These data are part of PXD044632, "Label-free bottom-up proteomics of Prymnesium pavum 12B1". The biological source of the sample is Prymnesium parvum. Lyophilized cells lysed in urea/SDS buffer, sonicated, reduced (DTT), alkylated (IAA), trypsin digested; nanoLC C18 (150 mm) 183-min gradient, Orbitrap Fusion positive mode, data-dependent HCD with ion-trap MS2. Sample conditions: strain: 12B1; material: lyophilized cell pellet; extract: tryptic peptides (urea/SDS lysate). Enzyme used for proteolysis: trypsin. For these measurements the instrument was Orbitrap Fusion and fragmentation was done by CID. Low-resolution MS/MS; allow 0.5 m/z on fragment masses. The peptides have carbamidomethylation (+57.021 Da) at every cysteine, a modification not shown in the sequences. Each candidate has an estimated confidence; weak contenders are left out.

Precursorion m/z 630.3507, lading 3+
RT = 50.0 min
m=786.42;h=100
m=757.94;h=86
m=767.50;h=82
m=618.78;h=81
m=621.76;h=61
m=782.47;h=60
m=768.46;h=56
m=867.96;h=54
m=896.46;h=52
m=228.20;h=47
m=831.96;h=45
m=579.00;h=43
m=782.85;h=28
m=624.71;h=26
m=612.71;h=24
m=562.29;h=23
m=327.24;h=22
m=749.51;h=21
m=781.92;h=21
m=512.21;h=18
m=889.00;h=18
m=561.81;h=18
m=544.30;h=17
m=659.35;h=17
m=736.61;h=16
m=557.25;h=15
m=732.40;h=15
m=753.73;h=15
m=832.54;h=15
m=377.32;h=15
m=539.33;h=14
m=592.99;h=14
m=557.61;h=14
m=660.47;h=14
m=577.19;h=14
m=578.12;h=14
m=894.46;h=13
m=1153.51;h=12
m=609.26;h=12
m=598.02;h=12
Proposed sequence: LNVGSHKPSTTPLPLAEK, strong
Chemical formula: C84H141N23O26 | Calculated mass: 1888.0418 Da | Mass error: -6.1 ppm | Cleavages seen: 7 of 17 | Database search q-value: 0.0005 | Taxon: Prymnesium parvum | Precursor neutral mass: 1888.030 Da | Residues the ladder does not order: S5-K7, P8-T11, P12-L13, P14-K18
Matched peaks:
m=786.42;h=100 <?>
m=757.94;h=86 <?>
m=767.50;h=82 <y7>
m=618.78;h=81 <?>
m=621.76;h=61 <?>
m=782.47;h=60 <?>
m=768.46;h=56 <?>
m=867.96;h=54 <?>
m=896.46;h=52 <?>
m=228.20;h=47 <b2>
m=831.96;h=45 <y16²⁺>
m=579.00;h=43 <?>
m=782.85;h=28 <?>
m=624.71;h=26 <precursor-H2O³⁺>
m=612.71;h=24 <?>
m=562.29;h=23 <b11²⁺>
m=327.24;h=22 <b3>
m=749.51;h=21 <y7-H2O>
m=781.92;h=21 <y15²⁺>
m=512.21;h=18 <?>
m=889.00;h=18 <?>
m=561.81;h=18 <?>
m=544.30;h=17 <?>
m=659.35;h=17 <?>
m=736.61;h=16 <b7>
m=557.25;h=15 <y5>
m=732.40;h=15 <?>
m=753.73;h=15 <y14²⁺>
m=832.54;h=15 <?>
m=377.32;h=15 <?>
m=539.33;h=14 <y5-H2O>
m=592.99;h=14 <y17³⁺>
m=557.61;h=14 <?>
m=660.47;h=14 <?>
m=577.19;h=14 <y11²⁺>
m=578.12;h=14 <?>
m=894.46;h=13 <?>
m=1153.51;h=12 <y11>
m=609.26;h=12 <?>
m=598.02;h=12 <?>